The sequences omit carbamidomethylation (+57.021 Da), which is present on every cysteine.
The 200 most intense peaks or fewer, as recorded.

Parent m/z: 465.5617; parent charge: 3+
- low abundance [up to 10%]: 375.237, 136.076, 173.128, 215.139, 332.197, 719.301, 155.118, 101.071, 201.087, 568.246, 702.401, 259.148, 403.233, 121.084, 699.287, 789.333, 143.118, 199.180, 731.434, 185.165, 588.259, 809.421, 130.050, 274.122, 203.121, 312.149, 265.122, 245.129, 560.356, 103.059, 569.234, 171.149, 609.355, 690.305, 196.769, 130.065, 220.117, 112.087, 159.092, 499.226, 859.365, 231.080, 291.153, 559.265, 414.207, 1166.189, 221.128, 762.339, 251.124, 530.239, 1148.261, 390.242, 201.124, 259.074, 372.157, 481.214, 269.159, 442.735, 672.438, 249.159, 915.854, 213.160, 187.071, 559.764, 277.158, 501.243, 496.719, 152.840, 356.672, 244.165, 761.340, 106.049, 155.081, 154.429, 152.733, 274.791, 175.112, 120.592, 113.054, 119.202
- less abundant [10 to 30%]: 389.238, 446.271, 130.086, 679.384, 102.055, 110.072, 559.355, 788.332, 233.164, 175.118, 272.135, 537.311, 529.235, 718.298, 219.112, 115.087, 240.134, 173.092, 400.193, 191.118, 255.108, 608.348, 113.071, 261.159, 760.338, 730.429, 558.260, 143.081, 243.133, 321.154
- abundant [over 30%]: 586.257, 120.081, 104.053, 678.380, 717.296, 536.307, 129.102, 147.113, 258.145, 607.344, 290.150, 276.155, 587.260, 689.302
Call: DRQEGMAAFIEK - 99%
Elemental formula: C59H95N17O20S | Backbone bonds with an ion: 10 of 11 | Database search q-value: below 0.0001 | Protein match: Enoyl CoA hydratase domain containing 2 (echdc2, A0A8P4G9I0) | Location: 313-324 | Observed mass: 1393.663 Da | Order not shown by the fragments: D1-R2
Peak labels: Q immonium 101.071 | E immonium 102.055 | M immonium 104.053 | R-NH3 immonium 112.087 | int. AA-CO 115.087 | F immonium 120.081 | F immonium isotope 121.084 | y1-H2O 129.102 | y1-NH3 130.086 | int. AA 143.081 | y1 147.113 | int. EG 187.071 | int. AF-CO 191.118 | int. IE-CO 215.139 | int. AF 219.112 | int. AF isotope 220.117 | int. FI-CO 233.164 | int. IE 243.133 | b2-NH3 255.108 | y2-H2O 258.145 | y2-H2O isotope 259.148 | int. FI 261.159 | b4(2+) 265.122 | b2 272.135 | int. MAA 274.122 | y2 276.155 | y2 isotope 277.158 | int. AAF 290.150 | int. AAF isotope 291.153 | int. AFI 332.197 | y3 389.238 | y3 isotope 390.242 | b3 400.193 | int. AAFI 403.233 | int. RQE 414.207 | a4 501.243 | b4 529.235 | b4 isotope 530.239 | y4 536.307 | y4 isotope 537.311 | a5 558.260 | a5 isotope 559.265 | b5-H2O 568.246 | b5-NH3 569.234 | b5 586.257 | b5 isotope 587.260 | b5 2nd isotope 588.259 | y5 607.344 | y5 isotope 608.348 | y5 2nd isotope 609.355 | y6 678.380 | y6 isotope 679.384 | a6 689.302 | a6 isotope 690.305 | b6-H2O 699.287 | b6 717.296 | b6 isotope 718.298 | b6 2nd isotope 719.301 | a7 760.338 | a7 isotope 761.340 | b7 788.332 | b7 isotope 789.333 | y7 809.421 | b8 859.365

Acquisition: Biological source: Dicentrarchus labrax. Experimental condition: material: liver; time: 85 days of feeding. The proteins had been digested by trypsin. The spectra were recorded on Q Exactive.